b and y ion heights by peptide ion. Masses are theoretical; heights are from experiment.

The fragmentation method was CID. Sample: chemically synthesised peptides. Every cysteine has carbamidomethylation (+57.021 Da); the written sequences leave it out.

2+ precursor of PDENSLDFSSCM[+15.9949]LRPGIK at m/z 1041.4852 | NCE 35
- (317.218 m/z, 1) y3+
- (342.130 m/z, 8) b3+
- (414.271 m/z, 35) y4+
- (456.173 m/z, 13) b4+
- (539.281 m/z, 5) y9++
- (543.205 m/z, 6) b5+
- (570.372 m/z, 16) y5+
- (656.289 m/z, 11) b6+
- (656.331 m/z, 11) y11++
- (683.456 m/z, 9) y6+
- (770.387 m/z, 5) y13++
- (771.316 m/z, 54) b7+
- (830.492 m/z, 10) y7+
- (834.853 m/z, 3) b14++
- (870.924 m/z, 24) y15++
- (883.380 m/z, 1) b15++
- (911.890 m/z, 4) b16++
- (918.384 m/z, 10) b8+
- (935.445 m/z, 100) y16++
- (968.432 m/z, 30) b17++
- (990.522 m/z, 11) y8+
- (992.959 m/z, 11) y17++
- (1005.416 m/z, 10) b9+
- (1077.554 m/z, 21) y9+
- (1092.448 m/z, 2) b10+
- (1164.586 m/z, 37) y10+
- (1252.479 m/z, 3) b11+
- (1311.655 m/z, 97) y11+
- (1399.514 m/z, 2) b12+
- (1426.682 m/z, 32) y12+
- (1512.598 m/z, 5) b13+
- (1539.766 m/z, 7) y13+
- (1626.798 m/z, 5) y14+
- (1668.699 m/z, 38) b14+
- (1740.841 m/z, 1) y15+
- (1765.752 m/z, 1) b15+
- (1822.773 m/z, 1) b16+
- (1935.858 m/z, 1) b17+

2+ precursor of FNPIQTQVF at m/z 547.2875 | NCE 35
- (166.086 m/z, 18) y1+
- (262.119 m/z, 3) b2+
- (265.155 m/z, 10) y2+
- (359.171 m/z, 1) b3+
- (393.213 m/z, 22) y3+
- (472.255 m/z, 25) b4+
- (494.261 m/z, 100) y4+
- (600.314 m/z, 85) b5+
- (622.320 m/z, 18) y5+
- (701.362 m/z, 20) b6+
- (735.404 m/z, 1) y6+
- (829.420 m/z, 12) b7+
- (832.456 m/z, 3) y7+
- (928.489 m/z, 54) b8+
- (946.499 m/z, 1) y8+

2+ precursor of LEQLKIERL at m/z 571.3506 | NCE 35
- (243.134 m/z, 13) b2+
- (288.203 m/z, 11) y2+
- (306.689 m/z, 1) b5++
- (329.716 m/z, 2) y5++
- (371.193 m/z, 35) b3+
- (386.258 m/z, 3) y6++
- (417.246 m/z, 26) y3+
- (450.287 m/z, 23) y7++
- (484.277 m/z, 14) b4+
- (505.803 m/z, 56) b8++
- (514.809 m/z, 100) y8++
- (530.330 m/z, 63) y4+
- (612.372 m/z, 3) b5+
- (658.425 m/z, 58) y5+
- (725.456 m/z, 9) b6+
- (771.509 m/z, 37) y6+
- (854.498 m/z, 6) b7+
- (899.567 m/z, 22) y7+
- (1010.599 m/z, 1) b8+
- (1028.610 m/z, 1) y8+

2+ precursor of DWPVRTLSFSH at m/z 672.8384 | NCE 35
- (243.109 m/z, 3) y2+
- (302.114 m/z, 2) b2+
- (346.174 m/z, 1) y6++
- (378.195 m/z, 1) b6++
- (390.177 m/z, 2) y3+
- (399.166 m/z, 1) b3+
- (424.225 m/z, 1) y7++
- (473.759 m/z, 1) y8++
- (477.209 m/z, 4) y4+
- (478.253 m/z, 1) b8++
- (498.235 m/z, 1) b4+
- (522.285 m/z, 37) y9++
- (551.788 m/z, 1) b9++
- (590.293 m/z, 2) y5+
- (595.304 m/z, 1) b10++
- (615.325 m/z, 100) y10++
- (654.336 m/z, 14) b5+
- (691.341 m/z, 2) y6+
- (755.383 m/z, 1) b6+
- (847.442 m/z, 3) y7+
- (868.468 m/z, 5) b7+
- (946.510 m/z, 2) y8+
- (955.500 m/z, 3) b8+
- (1043.563 m/z, 11) y9+
- (1102.568 m/z, 9) b9+
- (1189.600 m/z, 13) b10+
- (1229.643 m/z, 1) y10+

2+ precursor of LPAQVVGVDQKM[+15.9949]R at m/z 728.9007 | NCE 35
- (211.144 m/z, 1) b2+
- (282.181 m/z, 3) b3+
- (322.154 m/z, 5) y2+
- (410.240 m/z, 16) b4+
- (425.216 m/z, 2) y7++
- (450.249 m/z, 6) y3+
- (474.750 m/z, 2) y8++
- (509.308 m/z, 27) b5+
- (524.284 m/z, 5) y9++
- (568.327 m/z, 1) b11++
- (578.308 m/z, 63) y4+
- (588.314 m/z, 16) y10++
- (608.377 m/z, 27) b6+
- (623.832 m/z, 32) y11++
- (641.845 m/z, 4) b12++
- (665.398 m/z, 16) b7+
- (672.359 m/z, 67) y12++
- (693.335 m/z, 43) y5+
- (764.466 m/z, 15) b8+
- (792.403 m/z, 13) y6+
- (849.425 m/z, 100) y7+
- (879.493 m/z, 51) b9+
- (948.493 m/z, 95) y8+
- (1007.552 m/z, 4) b10+
- (1047.562 m/z, 34) y9+
- (1135.647 m/z, 7) b11+
- (1175.620 m/z, 6) y10+
- (1246.657 m/z, 14) y11+
- (1282.682 m/z, 3) b12+
- (1343.710 m/z, 1) y12+

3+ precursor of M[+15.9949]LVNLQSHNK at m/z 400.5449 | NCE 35
- (131.081 m/z, 1) y2++
- (147.113 m/z, 2) y1+
- (243.127 m/z, 6) y4++
- (261.127 m/z, 12) b2+
- (261.156 m/z, 12) y2+
- (307.156 m/z, 4) y5++
- (360.195 m/z, 5) b3+
- (363.698 m/z, 6) y6++
- (398.215 m/z, 1) y3+
- (420.720 m/z, 25) y7++
- (470.239 m/z, 100) b8++
- (470.254 m/z, 100) y8++
- (474.238 m/z, 7) b4+
- (485.247 m/z, 20) y4+
- (526.796 m/z, 13) y9++
- (527.261 m/z, 10) b9++
- (587.322 m/z, 4) b5+
- (613.305 m/z, 4) y5+
- (715.381 m/z, 1) b6+
- (726.389 m/z, 1) y6+
- (802.413 m/z, 1) b7+
- (840.432 m/z, 1) y7+

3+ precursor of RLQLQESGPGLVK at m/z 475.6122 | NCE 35
- (147.113 m/z, 8) y1+
- (199.629 m/z, 3) b3++
- (208.647 m/z, 1) y4++
- (246.181 m/z, 29) y2+
- (256.171 m/z, 13) b4++
- (257.173 m/z, 12) y5++
- (270.192 m/z, 7) b2+
- (285.684 m/z, 4) y6++
- (320.200 m/z, 89) b5++
- (329.200 m/z, 23) y7++
- (359.265 m/z, 3) y3+
- (384.722 m/z, 100) b6++
- (393.721 m/z, 22) y8++
- (398.251 m/z, 82) b3+
- (416.287 m/z, 4) y4+
- (428.238 m/z, 82) b7++
- (456.749 m/z, 49) b8++
- (457.751 m/z, 43) y9++
- (505.275 m/z, 13) b9++
- (511.335 m/z, 78) b4+
- (513.340 m/z, 54) y5+
- (514.293 m/z, 25) y10++
- (533.786 m/z, 5) b10++
- (570.361 m/z, 80) y6+
- (578.322 m/z, 1) y11++
- (590.328 m/z, 53) b11++
- (634.864 m/z, 1) y12++
- (639.394 m/z, 68) b5+
- (639.862 m/z, 68) b12++
- (657.393 m/z, 91) y7+
- (768.436 m/z, 43) b6+
- (786.436 m/z, 83) y8+
- (855.468 m/z, 2) b7+
- (912.490 m/z, 2) b8+
- (914.494 m/z, 3) y9+
- (1066.564 m/z, 1) b10+
- (1179.648 m/z, 1) b11+

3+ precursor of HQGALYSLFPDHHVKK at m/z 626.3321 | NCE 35
- (254.137 m/z, 1) b5++
- (256.171 m/z, 1) y4++
- (266.125 m/z, 13) b2+
- (275.208 m/z, 6) y2+
- (323.146 m/z, 1) b3+
- (324.701 m/z, 18) y5++
- (335.669 m/z, 1) b6++
- (374.276 m/z, 6) y3+
- (379.185 m/z, 4) b7++
- (382.214 m/z, 1) y6++
- (394.183 m/z, 2) b4+
- (430.741 m/z, 22) y7++
- (504.275 m/z, 24) y8++
- (507.267 m/z, 14) b5+
- (509.261 m/z, 5) b9++
- (511.335 m/z, 7) y4+
- (604.333 m/z, 19) y10++
- (615.301 m/z, 17) b11++
- (648.394 m/z, 15) y5+
- (670.331 m/z, 7) b6+
- (683.831 m/z, 6) b12++
- (685.864 m/z, 7) y11++
- (742.406 m/z, 8) y12++
- (752.360 m/z, 21) b13++
- (757.363 m/z, 18) b7+
- (763.421 m/z, 3) y6+
- (777.925 m/z, 4) y13++
- (801.894 m/z, 37) b14++
- (806.436 m/z, 100) y14++
- (860.474 m/z, 73) y7+
- (865.942 m/z, 38) b15++
- (870.447 m/z, 96) b8+
- (870.465 m/z, 96) y15++
- (1007.542 m/z, 14) y8+
- (1017.515 m/z, 21) b9+
- (1114.568 m/z, 1) b10+
- (1120.626 m/z, 2) y9+
- (1207.658 m/z, 1) y10+
- (1229.595 m/z, 12) b11+
- (1366.654 m/z, 1) b12+
- (1370.722 m/z, 1) y11+
- (1483.806 m/z, 1) y12+

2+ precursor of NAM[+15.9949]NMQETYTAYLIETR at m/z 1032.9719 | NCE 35
- (333.123 m/z, 3) b3+
- (405.209 m/z, 55) y3+
- (447.166 m/z, 6) b4+
- (518.293 m/z, 49) y4+
- (565.298 m/z, 1) y9++
- (578.206 m/z, 22) b5+
- (615.822 m/z, 2) y10++
- (631.377 m/z, 100) y5+
- (680.343 m/z, 1) y11++
- (706.265 m/z, 18) b6+
- (744.372 m/z, 3) y12++
- (794.441 m/z, 90) y6+
- (835.307 m/z, 12) b7+
- (865.478 m/z, 51) y7+
- (866.914 m/z, 33) y14++
- (936.355 m/z, 12) b8+
- (940.432 m/z, 21) y15++
- (966.525 m/z, 82) y8+
- (975.950 m/z, 31) y16++
- (1099.418 m/z, 17) b9+
- (1129.589 m/z, 42) y9+
- (1200.466 m/z, 12) b10+
- (1230.636 m/z, 52) y10+
- (1271.503 m/z, 23) b11+
- (1359.679 m/z, 60) y11+
- (1434.566 m/z, 32) b12+
- (1487.738 m/z, 44) y12+
- (1547.651 m/z, 23) b13+
- (1618.778 m/z, 9) y13+
- (1660.734 m/z, 36) b14+
- (1732.821 m/z, 8) y14+
- (1789.777 m/z, 5) b15+
- (1879.856 m/z, 1) y15+
- (1890.825 m/z, 5) b16+

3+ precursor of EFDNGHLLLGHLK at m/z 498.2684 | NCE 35
- (147.113 m/z, 1) y1+
- (199.132 m/z, 1) y3++
- (227.642 m/z, 3) y4++
- (260.197 m/z, 6) y2+
- (277.118 m/z, 2) b2+
- (284.184 m/z, 12) y5++
- (340.726 m/z, 6) y6++
- (350.638 m/z, 1) b6++
- (392.145 m/z, 1) b3+
- (397.256 m/z, 6) y3+
- (397.268 m/z, 6) y7++
- (407.180 m/z, 3) b7++
- (454.277 m/z, 44) y4+
- (465.798 m/z, 8) y8++
- (494.309 m/z, 19) y9++
- (506.188 m/z, 1) b4+
- (520.264 m/z, 1) b9++
- (548.775 m/z, 2) b10++
- (551.330 m/z, 71) y10++
- (567.361 m/z, 45) y5+
- (608.844 m/z, 100) y11++
- (617.304 m/z, 2) b11++
- (673.846 m/z, 6) b12++
- (680.445 m/z, 7) y6+
- (682.378 m/z, 5) y12++
- (700.269 m/z, 1) b6+
- (793.529 m/z, 5) y7+
- (813.353 m/z, 1) b7+
- (926.437 m/z, 1) b8+
- (1216.680 m/z, 1) y11+

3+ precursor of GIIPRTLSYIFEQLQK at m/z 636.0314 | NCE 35
- (194.631 m/z, 1) y3++
- (269.179 m/z, 1) b5++
- (275.171 m/z, 6) y2+
- (284.197 m/z, 8) b3+
- (319.703 m/z, 1) b6++
- (323.182 m/z, 1) y5++
- (376.245 m/z, 2) b7++
- (381.250 m/z, 1) b4+
- (388.255 m/z, 12) y3+
- (396.716 m/z, 20) y6++
- (419.761 m/z, 1) b8++
- (453.258 m/z, 13) y7++
- (501.293 m/z, 46) b9++
- (516.314 m/z, 13) y4+
- (534.790 m/z, 7) y8++
- (537.351 m/z, 2) b5+
- (557.835 m/z, 52) b10++
- (578.306 m/z, 5) y9++
- (631.369 m/z, 1) b11++
- (638.398 m/z, 1) b6+
- (645.357 m/z, 24) y5+
- (685.372 m/z, 1) y11++
- (695.890 m/z, 23) b12++
- (751.482 m/z, 5) b7+
- (759.919 m/z, 10) b13++
- (763.422 m/z, 1) y12++
- (792.425 m/z, 85) y6+
- (811.949 m/z, 100) y13++
- (816.461 m/z, 50) b14++
- (838.515 m/z, 6) b8+
- (868.491 m/z, 27) y14++
- (905.509 m/z, 11) y7+
- (1001.578 m/z, 31) b9+
- (1068.572 m/z, 1) y8+
- (1114.662 m/z, 12) b10+
- (1155.604 m/z, 1) y9+
- (1261.730 m/z, 1) b11+
- (1390.773 m/z, 1) b12+
- (1518.832 m/z, 1) b13+

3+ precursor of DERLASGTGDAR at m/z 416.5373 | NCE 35
- (175.119 m/z, 2) y1+
- (181.095 m/z, 1) y3++
- (201.093 m/z, 1) b3++
- (209.606 m/z, 1) y4++
- (245.077 m/z, 5) b2+
- (246.156 m/z, 60) y2+
- (257.635 m/z, 2) b4++
- (260.130 m/z, 10) y5++
- (288.640 m/z, 9) y6++
- (293.153 m/z, 30) b5++
- (332.156 m/z, 10) y7++
- (336.669 m/z, 16) b6++
- (361.183 m/z, 11) y3+
- (365.180 m/z, 8) b7++
- (367.675 m/z, 2) y8++
- (401.178 m/z, 11) b3+
- (418.204 m/z, 3) y4+
- (424.217 m/z, 1) y9++
- (444.215 m/z, 5) b9++
- (501.728 m/z, 8) b10++
- (502.268 m/z, 14) y10++
- (514.262 m/z, 11) b4+
- (519.252 m/z, 8) y5+
- (537.247 m/z, 1) b11++
- (576.274 m/z, 6) y6+
- (585.299 m/z, 100) b5+
- (663.306 m/z, 6) y7+
- (672.331 m/z, 19) b6+
- (729.353 m/z, 5) b7+
- (734.343 m/z, 1) y8+
- (830.400 m/z, 1) b8+

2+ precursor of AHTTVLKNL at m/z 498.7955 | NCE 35
- (206.103 m/z, 1) b4++
- (209.103 m/z, 92) b2+
- (244.166 m/z, 1) y4++
- (246.145 m/z, 34) y2+
- (310.151 m/z, 24) b3+
- (312.179 m/z, 1) b6++
- (344.224 m/z, 1) y6++
- (374.240 m/z, 27) y3+
- (376.227 m/z, 11) b7++
- (411.199 m/z, 6) b4+
- (433.248 m/z, 34) b8++
- (463.277 m/z, 30) y8++
- (487.324 m/z, 19) y4+
- (510.267 m/z, 20) b5+
- (586.392 m/z, 11) y5+
- (623.351 m/z, 55) b6+
- (687.440 m/z, 49) y6+
- (751.446 m/z, 49) b7+
- (788.488 m/z, 100) y7+
- (865.489 m/z, 2) b8+
- (925.547 m/z, 1) y8+